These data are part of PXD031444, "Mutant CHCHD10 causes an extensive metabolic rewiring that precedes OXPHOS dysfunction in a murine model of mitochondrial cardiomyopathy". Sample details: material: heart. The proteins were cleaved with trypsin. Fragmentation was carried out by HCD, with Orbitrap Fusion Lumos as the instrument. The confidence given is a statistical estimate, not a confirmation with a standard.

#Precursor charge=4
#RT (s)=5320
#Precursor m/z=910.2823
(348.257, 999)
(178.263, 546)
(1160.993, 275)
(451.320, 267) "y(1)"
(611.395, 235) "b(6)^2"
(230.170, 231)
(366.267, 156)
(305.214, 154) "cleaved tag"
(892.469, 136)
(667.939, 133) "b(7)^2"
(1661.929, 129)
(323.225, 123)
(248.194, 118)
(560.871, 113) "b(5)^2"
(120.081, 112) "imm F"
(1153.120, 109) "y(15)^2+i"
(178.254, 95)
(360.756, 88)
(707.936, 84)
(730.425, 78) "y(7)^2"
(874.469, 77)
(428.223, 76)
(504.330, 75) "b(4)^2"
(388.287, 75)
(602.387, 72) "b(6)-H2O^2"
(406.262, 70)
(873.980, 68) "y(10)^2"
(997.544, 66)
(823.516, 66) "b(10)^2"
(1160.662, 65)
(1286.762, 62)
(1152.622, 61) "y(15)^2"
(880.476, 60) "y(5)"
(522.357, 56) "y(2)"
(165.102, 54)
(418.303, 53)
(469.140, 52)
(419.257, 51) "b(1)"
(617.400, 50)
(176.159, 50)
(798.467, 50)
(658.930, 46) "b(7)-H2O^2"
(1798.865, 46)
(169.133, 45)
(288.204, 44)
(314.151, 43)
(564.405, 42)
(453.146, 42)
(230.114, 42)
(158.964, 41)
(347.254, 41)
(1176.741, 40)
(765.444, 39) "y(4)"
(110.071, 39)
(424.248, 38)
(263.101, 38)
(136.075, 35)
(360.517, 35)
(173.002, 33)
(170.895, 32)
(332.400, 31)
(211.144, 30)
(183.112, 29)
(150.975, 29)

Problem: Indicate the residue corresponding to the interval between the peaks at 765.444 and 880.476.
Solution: Here the gap is 115.032, a match for aspartate (D) with its residue mass of 115.027.

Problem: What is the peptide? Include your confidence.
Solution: [TMTpro]-NGVK[TMTpro]ITLPVDFVTADK[TMTpro]FDENAK[TMTpro]
Certainty: 0.99

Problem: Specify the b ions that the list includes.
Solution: b1, b4, b5, b6, b7 and b10.